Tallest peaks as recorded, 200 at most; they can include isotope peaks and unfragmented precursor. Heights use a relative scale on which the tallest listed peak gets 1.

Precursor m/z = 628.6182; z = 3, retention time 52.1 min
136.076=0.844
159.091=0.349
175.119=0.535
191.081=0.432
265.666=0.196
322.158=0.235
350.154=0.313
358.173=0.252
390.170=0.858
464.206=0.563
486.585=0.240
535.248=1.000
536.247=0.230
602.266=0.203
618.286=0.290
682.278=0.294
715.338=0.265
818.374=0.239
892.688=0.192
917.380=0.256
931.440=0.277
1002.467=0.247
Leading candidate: YWLSHMLSSPM[Oxidation]ASSDR
Match probability: 0.99
Modified residues: oxidation on M11 | Formula: C81H122N22O26S2 | Calculated monoisotopic mass: 1882.8342 Da | Precursor mass error: -0.8 ppm | Explained intensity: 79% | Bonds covered: 8 of 15 | Protein match: Nephrocystin 3-like N-terminal domain-containing protein (ASPBRDRAFT_162737, A0A1L9U5M6) | Organism: Aspergillus brasiliensis
Fragment matches: 535.248 = y5 | 390.170 = y7^2 | 136.076 = imm(Y) | 464.206 = y4 | 175.119 = y1 | 159.091 = imm(W) | 350.154 = b2 | 682.278 = y6 | 618.286 = y6-CH4SO | 931.440 = b7 | 715.338 = y7-CH4SO | 358.173 = y7-CH4SO^2 | 818.374 = b6 | 322.158 = a2 | 536.247 = y5 iso1

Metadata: Taxonomy: Aspergillus brasiliensis CBS 101740. Conditions of this sample: strain: CBS 101740; material: conidia; treatment: untreated control; dose: 0 J/cm2. Proteolysis was carried out with trypsin. The mass spectrometer used for acquisition was Q Exactive HF.